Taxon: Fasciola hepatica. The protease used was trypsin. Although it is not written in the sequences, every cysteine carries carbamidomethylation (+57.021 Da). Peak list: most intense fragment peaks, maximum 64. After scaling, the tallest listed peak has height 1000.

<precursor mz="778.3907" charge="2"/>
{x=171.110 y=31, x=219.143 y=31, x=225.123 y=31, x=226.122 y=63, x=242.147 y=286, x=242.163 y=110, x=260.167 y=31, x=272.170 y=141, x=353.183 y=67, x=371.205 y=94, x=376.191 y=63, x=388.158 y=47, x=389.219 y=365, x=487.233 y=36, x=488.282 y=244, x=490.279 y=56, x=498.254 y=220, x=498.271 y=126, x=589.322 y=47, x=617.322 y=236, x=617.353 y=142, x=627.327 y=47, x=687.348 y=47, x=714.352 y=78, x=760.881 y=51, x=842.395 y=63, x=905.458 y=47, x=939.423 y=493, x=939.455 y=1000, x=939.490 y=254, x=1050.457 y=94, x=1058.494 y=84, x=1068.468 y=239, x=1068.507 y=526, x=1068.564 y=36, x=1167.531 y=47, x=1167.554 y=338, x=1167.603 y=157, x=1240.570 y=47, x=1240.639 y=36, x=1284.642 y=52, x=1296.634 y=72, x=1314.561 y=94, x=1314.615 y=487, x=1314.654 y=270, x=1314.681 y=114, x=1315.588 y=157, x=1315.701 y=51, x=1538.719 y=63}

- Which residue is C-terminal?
  The residue is arginine (R).

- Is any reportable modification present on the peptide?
  No.

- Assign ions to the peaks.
  - 272.170: y2 +PR
- 498.271: y4 +PE
- 714.352: y6 +SE
- 842.395: y7 +Q
- 939.455: y8 +P
- 1068.507: y9 +E
- 1167.554: y10 +V
- 1314.615: y11 +F
- 242.147: b2 +LQ
- 389.219: b3 +F
- 488.282: b4 +V
- 617.322: b5 +E
- 1058.494: b9
- 1296.634: y11-H2O
- 225.123: b2-NH3
- 371.205: b3-H2O

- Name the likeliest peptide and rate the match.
  LQFVEPQSEPEPR
Assignment confidence: high

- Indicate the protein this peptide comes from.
  Uncharacterized protein (D915_011120, A0A4E0QYR1), residues 86 to 98.

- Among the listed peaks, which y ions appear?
  y2, y4, y6, y7, y8, y9, y10 and y11.